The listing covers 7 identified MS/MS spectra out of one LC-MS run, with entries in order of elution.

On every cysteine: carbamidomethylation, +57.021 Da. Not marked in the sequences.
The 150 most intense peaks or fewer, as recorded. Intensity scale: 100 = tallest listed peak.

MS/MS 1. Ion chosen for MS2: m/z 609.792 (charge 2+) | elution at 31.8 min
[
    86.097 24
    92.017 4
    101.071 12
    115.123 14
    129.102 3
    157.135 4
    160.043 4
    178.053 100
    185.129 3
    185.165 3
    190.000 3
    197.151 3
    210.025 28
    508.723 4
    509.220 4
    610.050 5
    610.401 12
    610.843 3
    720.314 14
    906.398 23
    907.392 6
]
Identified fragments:
86.097 Imm-L/I
101.071 Imm-Q
157.135 a2
185.129 b2
508.723 y8-H2O 2+
509.220 y8-NH3 2+
720.314 y6
906.398 y7
Ranking:
  IAQWSEEAER 90%
Intensity explained: 32%; Order taken from the database: I1-A2, S5-R10

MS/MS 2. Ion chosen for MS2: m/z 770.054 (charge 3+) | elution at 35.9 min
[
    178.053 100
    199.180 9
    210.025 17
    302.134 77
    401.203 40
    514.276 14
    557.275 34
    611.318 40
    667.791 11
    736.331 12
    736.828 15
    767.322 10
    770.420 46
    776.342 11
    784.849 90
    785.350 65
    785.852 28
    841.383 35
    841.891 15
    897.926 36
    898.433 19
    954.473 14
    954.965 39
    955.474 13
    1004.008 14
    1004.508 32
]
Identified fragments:
302.134 b3
401.203 b4
514.276 b5
557.275 y5
667.791 y13 2+
736.331 y14 2+
736.828 y14 2+ M+1
776.342 y15-NH3 2+
784.849 y15 2+
785.350 y15 2+ M+1
785.852 y15 2+ M+2
841.383 y16 2+
841.891 y16 2+ M+1
897.926 y17 2+
898.433 y17 2+ M+1
954.473 y18 2+
1004.008 y19 2+
1004.508 y19 2+ M+1
Ranking:
  SDVVLLLPHGHEGQGPDHTSGR 90%
Intensity explained: 67%; Order taken from the database: S1-V3, G10-D17, H18-R22

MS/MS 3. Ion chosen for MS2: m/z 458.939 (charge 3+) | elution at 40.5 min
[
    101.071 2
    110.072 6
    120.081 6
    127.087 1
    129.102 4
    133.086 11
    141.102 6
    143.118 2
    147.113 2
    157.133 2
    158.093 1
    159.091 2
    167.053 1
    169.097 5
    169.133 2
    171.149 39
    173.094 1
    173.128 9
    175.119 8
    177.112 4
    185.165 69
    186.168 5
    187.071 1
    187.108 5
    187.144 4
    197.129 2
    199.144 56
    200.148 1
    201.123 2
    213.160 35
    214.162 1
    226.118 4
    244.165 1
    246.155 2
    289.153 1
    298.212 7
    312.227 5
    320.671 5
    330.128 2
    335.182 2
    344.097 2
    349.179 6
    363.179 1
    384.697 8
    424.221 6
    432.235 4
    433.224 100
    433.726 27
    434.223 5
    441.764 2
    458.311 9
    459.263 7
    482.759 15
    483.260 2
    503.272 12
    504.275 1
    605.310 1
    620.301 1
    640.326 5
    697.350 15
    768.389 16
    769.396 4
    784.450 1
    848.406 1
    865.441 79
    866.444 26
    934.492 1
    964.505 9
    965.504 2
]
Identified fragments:
110.072 Imm-H
141.102 PA-CO internal
158.093 y1-NH3
159.091 Imm-W
169.097 PA internal
169.133 VP-CO internal
171.149 VV-CO internal
175.119 y1
185.165 a2
186.168 a2 M+1
197.129 VP internal
199.144 VV internal
200.148 VV internal M+1
213.160 b2
214.162 b2 M+1
226.118 PAG internal
246.155 y2
298.212 VVV internal
312.227 b3
320.671 y5 2+
349.179 y6 2+
363.179 PAGH internal
384.697 y7 2+
432.235 y3
433.224 y8 2+
433.726 y8 2+ M+1
482.759 y9 2+
483.260 y9 2+ M+1
503.272 y4
504.275 y4 M+1
640.326 y5
697.350 y6
768.389 y7
769.396 y7 M+1
865.441 y8
866.444 y8 M+1
964.505 y9
965.504 y9 M+1
Ranking:
  LVVVVPAGHAWAR 99%
Intensity explained: 86%; Order taken from the database: L1-V2

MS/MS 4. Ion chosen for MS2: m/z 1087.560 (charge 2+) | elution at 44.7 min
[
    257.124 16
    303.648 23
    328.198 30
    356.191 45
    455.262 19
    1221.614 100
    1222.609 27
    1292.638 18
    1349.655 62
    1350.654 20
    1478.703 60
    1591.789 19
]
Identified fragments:
257.124 b4
328.198 a5
356.191 b5
455.262 b6
1221.614 y11
1222.609 y11 M+1
1292.638 y12
1349.655 y13
1350.654 y13 M+1
1478.703 y14
1591.789 y15
Ranking:
  AGAGVVQIEGAPTDNNATLFTK 90%
Intensity explained: 95%; Order taken from the database: A1-G4, P12-K22

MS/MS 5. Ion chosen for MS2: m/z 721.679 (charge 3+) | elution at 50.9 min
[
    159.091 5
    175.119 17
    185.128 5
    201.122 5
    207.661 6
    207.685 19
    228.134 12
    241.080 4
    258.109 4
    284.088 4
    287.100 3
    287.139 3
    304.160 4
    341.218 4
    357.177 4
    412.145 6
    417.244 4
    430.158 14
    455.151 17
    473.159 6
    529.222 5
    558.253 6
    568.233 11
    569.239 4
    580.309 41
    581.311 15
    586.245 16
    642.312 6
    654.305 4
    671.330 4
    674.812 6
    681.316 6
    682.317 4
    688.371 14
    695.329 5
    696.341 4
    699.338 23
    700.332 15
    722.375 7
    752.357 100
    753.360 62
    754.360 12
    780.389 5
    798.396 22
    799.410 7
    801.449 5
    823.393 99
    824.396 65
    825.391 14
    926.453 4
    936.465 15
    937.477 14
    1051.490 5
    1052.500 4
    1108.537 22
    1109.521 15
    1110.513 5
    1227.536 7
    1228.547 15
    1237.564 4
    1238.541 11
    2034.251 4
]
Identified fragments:
175.119 y1
185.128 IA internal
228.134 VQ internal
258.109 QE internal
287.100 GGGD internal
287.139 y2-NH3
304.160 y2
341.218 LVQ internal
357.177 VQE internal
417.244 y3
430.158 QEGD internal
455.151 b6-H2O
473.159 b6
558.253 a7
568.233 b7-H2O
569.239 b7-H2O M+1
580.309 y4
581.311 y4 M+1
586.245 b7
671.330 a8
674.812 y12-NH3 2+
681.316 b8-H2O
682.317 b8-H2O M+1
695.329 y5
699.338 b8
752.357 y6
753.360 y6 M+1
754.360 y6 M+2
780.389 b9-H2O
798.396 b9
823.393 y7
824.396 y7 M+1
926.453 b10
936.465 y8
1051.490 y9
1052.500 y9 M+1
1108.537 y10
1227.536 b13
1237.564 y11
Ranking:
  AGGGDDILVQEGDIAGDYLER 99%
Intensity explained: 78%; Order taken from the database: A1-D6

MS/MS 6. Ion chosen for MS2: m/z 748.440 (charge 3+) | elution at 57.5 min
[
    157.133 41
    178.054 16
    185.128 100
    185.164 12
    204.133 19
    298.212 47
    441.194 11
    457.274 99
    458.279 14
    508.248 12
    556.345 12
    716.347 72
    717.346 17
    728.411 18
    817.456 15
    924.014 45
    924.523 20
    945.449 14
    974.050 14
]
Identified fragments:
157.133 a2
185.128 b2
204.133 y2
298.212 b3
441.194 EDVP internal
457.274 y5
458.279 y5 M+1
556.345 y6
924.014 y18 2+
924.523 y18 2+ M+1
Ranking:
  IALVTLLAEGHLLVEDVPGVGK 90%
Intensity explained: 68%; Order taken from the database: I1-A2, T5-D16, P18-V20, G21-K22

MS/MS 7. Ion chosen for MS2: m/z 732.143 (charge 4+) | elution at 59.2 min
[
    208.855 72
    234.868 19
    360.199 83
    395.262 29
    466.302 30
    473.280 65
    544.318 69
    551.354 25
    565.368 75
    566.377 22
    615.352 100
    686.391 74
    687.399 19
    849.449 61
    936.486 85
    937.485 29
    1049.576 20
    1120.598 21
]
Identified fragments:
360.199 y4
395.262 PALI internal
466.302 PALIA internal
473.280 y5
544.318 y6
551.354 b6
565.368 PALIAV internal
615.352 y7
686.391 y8
687.399 y8 M+1
849.449 y9
936.486 y10
937.485 y10 M+1
1049.576 y11
1120.598 y12
Ranking:
  GVPALIAVEQDASGNAQALALSYAAAIGGAR 90%
Intensity explained: 87%; Order taken from the database: G1-I6, A7-L19, G28-R31

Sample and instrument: Sample species: Amycolatopsis mediterranei S699. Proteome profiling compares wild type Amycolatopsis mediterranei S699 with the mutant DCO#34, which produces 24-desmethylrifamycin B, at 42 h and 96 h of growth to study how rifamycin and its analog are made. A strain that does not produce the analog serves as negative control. Conditions of this sample: material: cells. Digestion protease: trypsin. Instrument | Q Exactive.